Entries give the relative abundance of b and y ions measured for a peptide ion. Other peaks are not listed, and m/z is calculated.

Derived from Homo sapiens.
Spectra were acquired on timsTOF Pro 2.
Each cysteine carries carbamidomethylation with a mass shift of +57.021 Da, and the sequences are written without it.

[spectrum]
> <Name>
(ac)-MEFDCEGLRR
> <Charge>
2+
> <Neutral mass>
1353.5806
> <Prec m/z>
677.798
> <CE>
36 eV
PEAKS
(303.10 : 25) b2
(450.17 : 96) b3
(501.33 : 100) y4
(630.37 : 82) y5
(790.40 : 61) y6
(854.27 : 94) b6
(905.43 : 32) y7
(1180.48 : 15) b9

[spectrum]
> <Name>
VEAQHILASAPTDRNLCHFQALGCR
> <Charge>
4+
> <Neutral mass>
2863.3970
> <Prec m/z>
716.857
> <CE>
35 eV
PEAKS
(229.12 : 39) b2
(300.16 : 33) b3
(392.17 : 16) y3
(426.21 : 23) y7++
(428.21 : 38) b4
(494.74 : 48) y8++
(505.26 : 18) y4
(510.78 : 50) b10++
(565.27 : 28) b5
(576.29 : 100) y5
(678.36 : 27) b6
(688.32 : 63) y11++
(704.35 : 38) y6
(745.39 : 12) b14++
(766.37 : 18) y12++
(791.44 : 26) b7
(851.42 : 33) y7
(874.41 : 48) y14++
(922.94 : 34) y15++
(938.97 : 48) b17++
(949.51 : 26) b9
(1001.97 : 34) y17++
(1007.50 : 33) b18++
(1020.55 : 23) b10
(1037.49 : 33) y18++
(1094.03 : 46) y19++
(1150.57 : 33) y20++
(1219.10 : 40) y21++
(1261.59 : 24) y10
(1333.67 : 22) b13
(1375.64 : 32) y11

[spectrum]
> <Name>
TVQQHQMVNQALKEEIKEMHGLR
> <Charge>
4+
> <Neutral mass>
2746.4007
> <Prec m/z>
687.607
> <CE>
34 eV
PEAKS
(329.18 : 33) b3
(361.68 : 63) b6++
(427.20 : 100) b7++
(435.73 : 61) y7++
(457.24 : 56) b4
(482.28 : 42) y4
(492.28 : 43) y8++
(533.76 : 36) b9++
(594.30 : 40) b5
(597.79 : 68) b10++
(613.32 : 54) y5
(621.32 : 53) y10++
(633.31 : 54) b11++
(685.37 : 57) y11++
(722.36 : 46) b6
(741.91 : 71) y12++
(742.37 : 39) y6
(777.43 : 15) y13++
(818.42 : 51) b14++
(841.46 : 37) y14++
(853.40 : 27) b7
(870.46 : 40) y7
(882.94 : 6) b15++
(898.48 : 36) y15++
(948.01 : 44) y16++
(952.47 : 33) b8
(983.55 : 24) y8
(1013.53 : 37) y17++
(1068.05 : 34) b18++
(1265.61 : 7) b11

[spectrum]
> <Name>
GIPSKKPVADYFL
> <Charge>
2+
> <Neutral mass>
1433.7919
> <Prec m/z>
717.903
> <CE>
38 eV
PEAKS
(279.17 : 77) y2
(611.39 : 100) b6
(708.44 : 74) b7
(824.42 : 61) y7
(878.55 : 96) b9
(952.51 : 79) y8
(993.57 : 29) b10
(1080.61 : 13) y9
(1156.64 : 94) b11
(1167.64 : 9) y10
(1264.69 : 40) y11

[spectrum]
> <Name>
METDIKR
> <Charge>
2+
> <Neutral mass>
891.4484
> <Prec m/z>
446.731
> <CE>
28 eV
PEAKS
(261.09 : 51) b2
(303.21 : 64) y2
(362.14 : 50) b3
(416.30 : 71) y3
(477.16 : 49) b4
(531.32 : 79) y4
(590.25 : 47) b5
(632.37 : 89) y5
(718.34 : 53) b6
(761.42 : 100) y6

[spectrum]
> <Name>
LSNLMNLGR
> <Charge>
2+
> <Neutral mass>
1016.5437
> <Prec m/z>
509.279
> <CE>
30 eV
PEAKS
(232.14 : 26) y2
(315.17 : 29) b3
(345.22 : 42) y3
(459.27 : 44) y4
(559.29 : 34) b5
(590.31 : 95) y5
(673.33 : 47) b6
(703.39 : 31) y6
(817.43 : 91) y7
(904.47 : 100) y8

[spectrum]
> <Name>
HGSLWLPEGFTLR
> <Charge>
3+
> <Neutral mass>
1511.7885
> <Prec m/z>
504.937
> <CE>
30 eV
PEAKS
(282.12 : 44) b3
(395.20 : 61) b4
(410.22 : 68) y7++
(581.28 : 89) b5
(593.34 : 45) y5
(694.37 : 32) b6
(722.38 : 100) y6
(819.44 : 31) y7

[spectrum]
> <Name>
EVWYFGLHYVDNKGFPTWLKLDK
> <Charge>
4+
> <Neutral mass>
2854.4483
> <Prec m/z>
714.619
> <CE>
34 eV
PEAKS
(262.14 : 66) y2
(375.22 : 20) y3
(452.27 : 100) y7++
(500.79 : 77) y8++
(503.32 : 94) y4
(574.33 : 30) y9++
(578.26 : 47) b4
(602.84 : 74) y10++
(647.82 : 61) b10++
(781.42 : 67) y13++
(802.48 : 90) y6
(830.96 : 70) y14++
(903.53 : 59) y7
(912.49 : 99) y15++
(981.02 : 66) y16++
(1000.58 : 56) y8
(1032.49 : 80) b8
(1139.60 : 58) y19++
(1147.65 : 58) y9
(1204.67 : 54) y10
(1221.14 : 56) y20++

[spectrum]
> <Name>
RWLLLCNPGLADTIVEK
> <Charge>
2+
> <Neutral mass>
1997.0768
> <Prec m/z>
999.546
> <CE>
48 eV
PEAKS
(276.16 : 43) y2
(375.22 : 64) y3
(456.27 : 59) b3
(488.31 : 10) y4
(569.36 : 46) b4
(589.36 : 70) y5
(682.44 : 60) b5
(704.38 : 45) y6
(775.42 : 50) y7
(842.47 : 48) b6
(956.51 : 100) b7
(1042.58 : 25) y10
(1409.74 : 21) b12
(1623.87 : 31) b14

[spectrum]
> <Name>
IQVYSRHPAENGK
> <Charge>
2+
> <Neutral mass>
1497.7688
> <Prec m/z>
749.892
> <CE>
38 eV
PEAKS
(591.31 : 100) b5
(615.31 : 19) y6
(747.41 : 42) b6
(884.47 : 70) b7
(995.50 : 50) y9
(1052.56 : 43) b9
(1158.57 : 26) y10
(1181.61 : 42) b10
(1257.63 : 33) y11
(1352.67 : 49) b12